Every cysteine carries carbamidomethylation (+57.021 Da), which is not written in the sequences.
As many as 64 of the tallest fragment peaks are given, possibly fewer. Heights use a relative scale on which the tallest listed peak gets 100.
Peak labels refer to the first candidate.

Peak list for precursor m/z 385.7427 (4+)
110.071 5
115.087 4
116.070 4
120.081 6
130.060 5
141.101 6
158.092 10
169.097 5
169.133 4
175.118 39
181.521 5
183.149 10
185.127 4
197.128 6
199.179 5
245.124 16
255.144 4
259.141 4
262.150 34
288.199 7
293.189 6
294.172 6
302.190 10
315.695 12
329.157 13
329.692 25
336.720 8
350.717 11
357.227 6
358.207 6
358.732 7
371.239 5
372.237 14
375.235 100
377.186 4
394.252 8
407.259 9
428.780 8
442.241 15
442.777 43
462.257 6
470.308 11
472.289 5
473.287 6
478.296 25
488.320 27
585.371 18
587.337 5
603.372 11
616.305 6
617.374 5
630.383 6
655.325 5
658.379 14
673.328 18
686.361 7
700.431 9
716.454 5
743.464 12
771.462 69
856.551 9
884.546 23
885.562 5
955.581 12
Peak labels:
110.071	immonium H
141.101	a2
158.092	y1-NH3
169.097	b2
169.133	internal-PV-CO
175.118	y1
185.127	internal-IA
197.128	internal-PV
245.124	y2-NH3
262.150	y2
293.189	y5++
329.692	b6++
357.227	y3-H2O
358.207	y3-NH3
375.235	y3
442.777	b8++
462.257	b4
470.308	y4-H2O
478.296	b9++
488.320	y4
585.371	y5
587.337	internal-PHRPV
630.383	a6
658.379	b6
743.464	a7
771.462	b7
856.551	a8
884.546	b8
955.581	b9
Suggested sequence: APHRPVLIAPLLSR
Confidence: confident, 99%
Formula: C71H122N22O16
Mass error: +0.5 ppm
Matched intensity: 67%
Species: Toxoplasma gondii
Order taken from the database: A1-P2, H3-R4, P5-V6

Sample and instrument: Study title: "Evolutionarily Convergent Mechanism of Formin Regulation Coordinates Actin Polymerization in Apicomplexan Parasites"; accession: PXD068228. Origin (species): Toxoplasma gondii ME49. Digested with trypsin. Instrument: Orbitrap Eclipse.